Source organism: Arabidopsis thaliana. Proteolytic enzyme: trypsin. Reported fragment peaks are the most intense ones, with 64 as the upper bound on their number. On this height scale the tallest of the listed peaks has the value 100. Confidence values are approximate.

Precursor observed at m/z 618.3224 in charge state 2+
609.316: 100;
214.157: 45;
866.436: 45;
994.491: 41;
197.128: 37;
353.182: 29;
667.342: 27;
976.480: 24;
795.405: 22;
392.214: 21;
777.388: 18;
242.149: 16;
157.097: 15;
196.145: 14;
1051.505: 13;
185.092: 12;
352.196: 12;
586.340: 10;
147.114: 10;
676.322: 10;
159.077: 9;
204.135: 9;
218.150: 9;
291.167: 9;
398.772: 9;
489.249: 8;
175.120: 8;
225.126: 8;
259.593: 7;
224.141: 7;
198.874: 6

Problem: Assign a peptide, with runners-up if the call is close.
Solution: QIQAQFQTSGK (99%)

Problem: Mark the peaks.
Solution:
- y1 +K, 147.114
- y2 +G, 204.135
- y3 +S, 291.167
- y4 +T, 392.214
- y6 +FQ, 667.342
- y7 +Q, 795.405
- y8 +A, 866.436
- y9 +Q, 994.491
- b2 +QI, 242.149
- y7-H2O, 777.388
- y9-H2O, 976.480
- b2-H2O, 224.141
- b2-NH3, 225.126
- b3-H2O, 352.196
- b3-NH3, 353.182
- a2, 214.157
- parent-H2O²⁺, 609.316

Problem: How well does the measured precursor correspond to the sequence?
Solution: The expected m/z is 618.3226, making the error -0.3 ppm.

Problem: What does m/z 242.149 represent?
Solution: The m/z 242.149 peak is b2, meaning the first 2 residues (QI), charge 1+.